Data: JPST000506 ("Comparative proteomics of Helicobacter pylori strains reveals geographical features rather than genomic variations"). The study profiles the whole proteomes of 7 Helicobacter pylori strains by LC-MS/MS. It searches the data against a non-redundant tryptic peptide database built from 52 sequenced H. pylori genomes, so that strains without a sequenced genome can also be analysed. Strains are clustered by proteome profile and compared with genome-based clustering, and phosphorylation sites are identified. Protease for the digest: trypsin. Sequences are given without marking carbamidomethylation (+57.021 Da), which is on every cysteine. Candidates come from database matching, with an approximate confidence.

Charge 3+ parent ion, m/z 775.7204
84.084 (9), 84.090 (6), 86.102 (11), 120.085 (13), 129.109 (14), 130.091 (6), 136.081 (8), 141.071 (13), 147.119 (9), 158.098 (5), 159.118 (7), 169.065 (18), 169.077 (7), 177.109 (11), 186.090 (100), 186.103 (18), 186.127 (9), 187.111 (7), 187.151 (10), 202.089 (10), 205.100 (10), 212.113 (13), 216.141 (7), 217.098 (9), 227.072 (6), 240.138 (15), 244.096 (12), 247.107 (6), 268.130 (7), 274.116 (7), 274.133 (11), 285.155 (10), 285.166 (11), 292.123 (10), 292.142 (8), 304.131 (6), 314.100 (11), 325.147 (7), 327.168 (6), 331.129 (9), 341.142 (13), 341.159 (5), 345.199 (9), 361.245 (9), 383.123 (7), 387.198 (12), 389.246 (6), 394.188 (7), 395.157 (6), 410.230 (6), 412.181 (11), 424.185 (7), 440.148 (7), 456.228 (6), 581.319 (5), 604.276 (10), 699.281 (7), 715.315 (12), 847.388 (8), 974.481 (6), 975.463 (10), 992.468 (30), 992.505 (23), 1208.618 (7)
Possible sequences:
  ANVIGFSVSNESKPNEAGYTIK 60%
Neutral mass: 2324.139 Da
Marked peaks:
- 361.245: y3
- 581.319: y5
- 992.505: y9
- 186.090: b2
- 285.155: b3
- 130.091: y1-NH3
- 974.481: y9-H2O
- 975.463: y9-NH3
- 169.065: b2-NH3
- 268.130: b3-NH3
- 158.098: a2
- 331.129: int SNE
- 341.142: int PNE
- 412.181: int PNEA